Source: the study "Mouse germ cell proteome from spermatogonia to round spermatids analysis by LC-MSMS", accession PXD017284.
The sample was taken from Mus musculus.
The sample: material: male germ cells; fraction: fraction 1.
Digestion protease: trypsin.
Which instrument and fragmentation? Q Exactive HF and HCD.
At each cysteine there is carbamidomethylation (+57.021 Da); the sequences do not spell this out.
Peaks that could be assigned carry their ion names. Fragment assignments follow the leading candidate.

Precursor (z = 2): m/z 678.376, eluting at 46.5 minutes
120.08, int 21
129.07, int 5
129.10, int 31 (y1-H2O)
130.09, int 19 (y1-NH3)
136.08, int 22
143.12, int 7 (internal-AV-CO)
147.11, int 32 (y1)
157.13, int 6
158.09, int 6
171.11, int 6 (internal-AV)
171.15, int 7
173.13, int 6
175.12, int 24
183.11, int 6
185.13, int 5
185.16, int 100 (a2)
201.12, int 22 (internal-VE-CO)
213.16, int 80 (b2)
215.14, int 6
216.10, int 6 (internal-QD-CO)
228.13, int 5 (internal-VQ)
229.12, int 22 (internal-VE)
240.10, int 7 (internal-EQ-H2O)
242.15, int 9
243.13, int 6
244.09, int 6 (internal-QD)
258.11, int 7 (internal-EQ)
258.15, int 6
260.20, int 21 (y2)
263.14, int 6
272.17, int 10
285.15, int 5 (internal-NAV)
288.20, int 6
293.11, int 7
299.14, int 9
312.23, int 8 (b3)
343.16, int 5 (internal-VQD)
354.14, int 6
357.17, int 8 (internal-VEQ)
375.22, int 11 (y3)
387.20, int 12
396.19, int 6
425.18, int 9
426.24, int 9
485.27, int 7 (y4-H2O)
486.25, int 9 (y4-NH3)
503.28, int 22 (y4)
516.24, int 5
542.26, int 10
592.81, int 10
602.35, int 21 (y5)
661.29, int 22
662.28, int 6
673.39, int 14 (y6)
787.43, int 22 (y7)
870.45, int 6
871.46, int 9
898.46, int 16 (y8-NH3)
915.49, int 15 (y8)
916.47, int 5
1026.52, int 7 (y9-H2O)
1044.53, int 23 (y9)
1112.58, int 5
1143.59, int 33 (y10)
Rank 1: LVVEQNAVQDLK
Assignment confidence: secure, 99%
Chemical formula: C59H102N16O20
Monoisotopic mass: 1354.7456 Da
Explained intensity: 67%
Cleavages seen: 10 of 11
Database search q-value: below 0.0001
Protein: Pericentrin (Pcnt, P48725)
Residues: 2240-2251
Measured neutral mass: 1354.737 Da